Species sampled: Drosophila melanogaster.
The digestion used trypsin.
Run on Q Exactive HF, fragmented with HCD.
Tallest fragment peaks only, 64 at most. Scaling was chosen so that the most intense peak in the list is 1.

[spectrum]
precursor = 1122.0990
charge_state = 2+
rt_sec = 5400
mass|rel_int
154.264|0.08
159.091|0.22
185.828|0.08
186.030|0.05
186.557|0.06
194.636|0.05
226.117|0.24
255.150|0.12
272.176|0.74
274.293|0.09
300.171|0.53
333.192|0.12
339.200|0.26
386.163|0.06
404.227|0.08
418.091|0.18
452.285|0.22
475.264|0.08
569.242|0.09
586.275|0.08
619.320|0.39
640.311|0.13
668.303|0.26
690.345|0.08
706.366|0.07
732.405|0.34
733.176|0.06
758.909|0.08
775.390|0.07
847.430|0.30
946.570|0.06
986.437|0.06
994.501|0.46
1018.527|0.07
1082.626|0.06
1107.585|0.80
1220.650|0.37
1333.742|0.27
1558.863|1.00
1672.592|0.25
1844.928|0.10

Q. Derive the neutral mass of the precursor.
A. Multiplying (m/z − 1.00728) by 2 gives a neutral mass of 2242.183 Da.

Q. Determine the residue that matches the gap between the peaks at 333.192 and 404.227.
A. The gap amounts to 71.035; the matching residue is alanine (A) at residue mass 71.037.

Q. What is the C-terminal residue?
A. That is lysine (K).

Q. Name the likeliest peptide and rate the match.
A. WLVDGNPQLILFDIGSAAWK
Chance of being right: 99%

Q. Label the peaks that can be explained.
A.
  1558.863 y14
  1107.585 y10
  272.176 a2
  300.171 b2
  994.501 y9
  619.320 y6
  732.405 y7
  847.430 y8
  1333.742 y12
  339.200 internal PQL
  668.303 b6-NH3
  226.117 internal PQ
  452.285 internal PQLI
  159.091 Imm-W
  333.192 y2
  404.227 y3
  475.264 y4

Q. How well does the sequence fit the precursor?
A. m/z (calc) = 1122.0966; error = +2.1 ppm.

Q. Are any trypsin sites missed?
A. No.

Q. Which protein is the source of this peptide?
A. Glycogen [starch] synthase (Glys, Q9VFC8), residues 129 to 148.